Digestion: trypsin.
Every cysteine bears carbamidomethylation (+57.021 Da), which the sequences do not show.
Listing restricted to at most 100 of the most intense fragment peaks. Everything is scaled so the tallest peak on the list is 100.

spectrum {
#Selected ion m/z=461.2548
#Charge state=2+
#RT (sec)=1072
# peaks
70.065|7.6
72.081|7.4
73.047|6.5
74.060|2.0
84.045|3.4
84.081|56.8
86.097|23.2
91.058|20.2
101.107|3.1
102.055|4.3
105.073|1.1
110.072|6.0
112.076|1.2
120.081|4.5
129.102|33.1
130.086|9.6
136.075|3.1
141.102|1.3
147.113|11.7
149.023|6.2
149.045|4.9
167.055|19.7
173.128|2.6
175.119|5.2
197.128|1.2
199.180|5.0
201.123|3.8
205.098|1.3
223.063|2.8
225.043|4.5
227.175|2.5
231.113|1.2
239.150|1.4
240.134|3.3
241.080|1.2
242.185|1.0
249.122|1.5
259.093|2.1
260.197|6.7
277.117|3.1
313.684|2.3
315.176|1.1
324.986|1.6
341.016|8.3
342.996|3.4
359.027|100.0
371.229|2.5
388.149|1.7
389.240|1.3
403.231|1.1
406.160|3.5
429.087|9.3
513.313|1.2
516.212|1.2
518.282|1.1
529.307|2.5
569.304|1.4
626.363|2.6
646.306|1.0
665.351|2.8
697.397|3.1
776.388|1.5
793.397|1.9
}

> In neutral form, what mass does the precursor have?
Taking the proton mass 1.00728 off the m/z and then multiplying by 2 gives 920.495 Da.

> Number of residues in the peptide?
7 residues in total.

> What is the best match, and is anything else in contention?
KQFEELK [0.99]

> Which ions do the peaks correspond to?
84.081: Imm-K-NH3, 129.102: y1-H2O, 86.097: Imm-L/I, 147.113: y1, 130.086: y1-NH3, 260.197: y2, 120.081: Imm-F, 102.055: Imm-E, 84.045: Imm-E-H2O, 240.134: b2-NH3, 101.107: a1, 665.351: y5, 371.229: y3-H2O, 776.388: y6-NH3, 239.150: b2-H2O, 389.240: y3, 518.282: y4, 242.185: y2-H2O

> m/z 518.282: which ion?
m/z 518.282: y4, the last 4 residues (EELK), charge 1+.